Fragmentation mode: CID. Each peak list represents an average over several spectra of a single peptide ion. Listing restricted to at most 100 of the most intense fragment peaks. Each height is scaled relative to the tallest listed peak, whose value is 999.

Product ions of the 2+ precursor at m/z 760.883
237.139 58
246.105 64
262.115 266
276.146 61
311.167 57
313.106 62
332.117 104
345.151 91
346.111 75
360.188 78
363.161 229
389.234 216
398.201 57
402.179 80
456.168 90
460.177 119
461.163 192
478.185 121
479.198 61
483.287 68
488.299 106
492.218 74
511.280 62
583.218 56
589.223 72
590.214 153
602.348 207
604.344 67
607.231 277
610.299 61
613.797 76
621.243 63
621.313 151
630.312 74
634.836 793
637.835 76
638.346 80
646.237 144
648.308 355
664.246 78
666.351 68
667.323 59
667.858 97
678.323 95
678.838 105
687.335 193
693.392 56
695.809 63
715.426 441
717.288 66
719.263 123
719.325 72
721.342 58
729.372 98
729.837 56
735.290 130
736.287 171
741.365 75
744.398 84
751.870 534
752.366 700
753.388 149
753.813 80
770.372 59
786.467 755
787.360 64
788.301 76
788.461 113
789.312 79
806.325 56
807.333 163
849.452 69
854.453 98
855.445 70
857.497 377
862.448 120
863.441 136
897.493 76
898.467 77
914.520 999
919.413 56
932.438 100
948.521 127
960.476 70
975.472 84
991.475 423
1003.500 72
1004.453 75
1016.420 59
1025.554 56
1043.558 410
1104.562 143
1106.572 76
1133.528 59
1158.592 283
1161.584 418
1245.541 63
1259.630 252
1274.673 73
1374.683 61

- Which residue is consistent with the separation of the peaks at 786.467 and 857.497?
  The two peaks differ by 71.030; this matches alanine (A), residue mass 71.037.

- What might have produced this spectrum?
  FNTDEGAALNVLEK
ID confidence: almost certain

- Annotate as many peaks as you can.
  276.15: y2; 389.23: y3; 488.30: y4; 602.35: y5; 715.43: y6; 786.47: y7; 857.50: y8; 914.52: y9; 1043.56: y10; 1158.59: y11; 1259.63: y12; 630.31: y12^2+; 687.34: y13^2+; 262.12: b2; 363.16: b3; 478.19: b4; 607.23: b5; 664.25: b6; 735.29: b7; 806.33: b8; 919.41: b9; 897.49: y9-17; 1025.55: y10-18; 621.31: y12-18^2+; 678.32: y13-18^2+; 678.84: y13-17^2+; 345.15: b3-18; 460.18: b4-18; 461.16: b4-17; 589.22: b5-18; 590.21: b5-17; 646.24: b6-18; 717.29: b7-18; 788.30: b8-18; 789.31: b8-17; 1016.42: b10-17; 751.87: precursor-18^2+; 752.37: precursor-17^2+

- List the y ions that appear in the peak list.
  y2, y3, y4, y5, y6, y7, y8, y9, y10, y11, y12 and y13.

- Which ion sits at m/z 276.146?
  That peak, m/z 276.146, is y2: the last 2 residues (EK), charge 1+.